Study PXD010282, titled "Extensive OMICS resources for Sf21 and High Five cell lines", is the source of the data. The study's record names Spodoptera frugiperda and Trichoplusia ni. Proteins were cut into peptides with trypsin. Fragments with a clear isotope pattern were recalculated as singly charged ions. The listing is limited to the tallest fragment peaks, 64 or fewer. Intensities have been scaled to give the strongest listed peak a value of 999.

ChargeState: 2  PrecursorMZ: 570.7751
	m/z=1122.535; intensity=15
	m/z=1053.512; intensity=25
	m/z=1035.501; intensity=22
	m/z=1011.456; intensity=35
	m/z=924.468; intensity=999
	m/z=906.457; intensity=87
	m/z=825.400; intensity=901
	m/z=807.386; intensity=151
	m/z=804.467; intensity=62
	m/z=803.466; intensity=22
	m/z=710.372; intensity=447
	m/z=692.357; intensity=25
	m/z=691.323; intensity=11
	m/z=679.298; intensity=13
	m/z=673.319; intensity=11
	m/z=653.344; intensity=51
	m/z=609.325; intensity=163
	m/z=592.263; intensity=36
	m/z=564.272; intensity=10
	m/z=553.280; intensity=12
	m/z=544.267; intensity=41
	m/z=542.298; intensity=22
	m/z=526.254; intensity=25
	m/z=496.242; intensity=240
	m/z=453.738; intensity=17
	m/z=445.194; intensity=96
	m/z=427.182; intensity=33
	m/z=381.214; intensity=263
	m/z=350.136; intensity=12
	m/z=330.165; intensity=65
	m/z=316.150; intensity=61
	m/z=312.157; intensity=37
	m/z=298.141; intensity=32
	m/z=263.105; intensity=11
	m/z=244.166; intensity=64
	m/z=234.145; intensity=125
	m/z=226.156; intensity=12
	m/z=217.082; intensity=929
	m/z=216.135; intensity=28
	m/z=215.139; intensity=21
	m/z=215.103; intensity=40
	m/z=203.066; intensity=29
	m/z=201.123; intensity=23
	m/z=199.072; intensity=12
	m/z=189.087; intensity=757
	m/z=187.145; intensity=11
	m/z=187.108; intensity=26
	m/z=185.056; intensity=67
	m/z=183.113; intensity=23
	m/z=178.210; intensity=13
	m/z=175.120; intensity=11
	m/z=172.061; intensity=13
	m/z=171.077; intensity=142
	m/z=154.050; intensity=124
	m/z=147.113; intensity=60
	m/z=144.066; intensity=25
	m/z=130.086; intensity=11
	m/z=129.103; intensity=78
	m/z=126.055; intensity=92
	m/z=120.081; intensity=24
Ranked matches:
#1 SEVDTLDFSK	99%
PTMs: none | Calculated mass: 1139.5346 Da | Error: +0.9 ppm | Share of listed intensity explained: 85% | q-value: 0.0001 | Protein's organism: Trichoplusia ni | Observed mass: 1139.536 Da | Stretches of unproven order: none
Annotated peaks: 147.113 = y1 | 234.145 = y2 | 381.214 = y3 | 496.242 = y4 | 609.325 = y5 | 710.372 = y6 | 825.400 = y7 | 924.468 = y8 | 1053.512 = y9 | 217.082 = b2 | 316.150 = b3 | 129.103 = y1-H2O | 130.086 = y1-NH3 | 216.135 = y2-H2O | 692.357 = y6-H2O | 807.386 = y7-H2O | 906.457 = y8-H2O | 1035.501 = y9-H2O | 199.072 = b2-H2O | 298.141 = b3-H2O | 189.087 = a2 | 187.108 = VD-CO internal | 187.145 = TL-CO internal | 215.103 = VD internal | 215.139 = TL internal | 263.105 = DF internal | 312.157 = DTL-H2O internal | 330.165 = DTL internal | 350.136 = DFS internal | 445.194 = EVDT internal | 120.081 = imm. F